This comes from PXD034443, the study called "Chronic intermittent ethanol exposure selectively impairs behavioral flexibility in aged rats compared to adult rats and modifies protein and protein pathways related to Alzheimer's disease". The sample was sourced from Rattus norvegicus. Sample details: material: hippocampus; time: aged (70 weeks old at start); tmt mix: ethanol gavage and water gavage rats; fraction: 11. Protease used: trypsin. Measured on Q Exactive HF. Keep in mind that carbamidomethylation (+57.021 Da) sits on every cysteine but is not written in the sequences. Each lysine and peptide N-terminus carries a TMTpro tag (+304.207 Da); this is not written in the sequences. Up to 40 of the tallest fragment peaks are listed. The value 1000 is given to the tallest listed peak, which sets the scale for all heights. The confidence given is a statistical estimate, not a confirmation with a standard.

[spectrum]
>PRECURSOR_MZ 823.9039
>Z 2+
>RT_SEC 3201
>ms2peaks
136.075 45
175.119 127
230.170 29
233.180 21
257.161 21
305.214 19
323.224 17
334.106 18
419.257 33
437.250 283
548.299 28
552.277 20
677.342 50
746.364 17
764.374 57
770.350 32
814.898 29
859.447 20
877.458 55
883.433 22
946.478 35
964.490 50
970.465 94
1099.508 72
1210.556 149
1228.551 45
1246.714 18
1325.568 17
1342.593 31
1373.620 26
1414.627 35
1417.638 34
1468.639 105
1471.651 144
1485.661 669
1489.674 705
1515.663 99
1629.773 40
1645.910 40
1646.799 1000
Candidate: NEESLSMDYVR
P(correct): 99%
Chemical formula: C63[13C]7H112N16[15N]2O25S; Theoretical neutral mass: 1645.7942 Da; Error: -0.6 ppm; Matched intensity: 54%; Cleavages seen: 10 of 10; Measured neutral mass: 1645.793 Da
Peak annotations: 1646.799 precursor, 437.250 y3, 1210.556 b8, 175.119 y1, 970.465 y8, 1099.508 y9, 764.374 b4, 877.458 b5, 964.490 b6, 677.342 b3, 136.075 immonium Y, 1228.551 y10, 946.478 b6-H2O, 419.257 b1, 770.350 y6, 814.898 precursor-H2O++, 548.299 b2, 1373.620 b9, 883.433 y7, 257.161 y2-NH3, 859.447 b5-H2O, 552.277 y4, 305.214 tag ion, 334.106 int SMD, 746.364 b4-H2O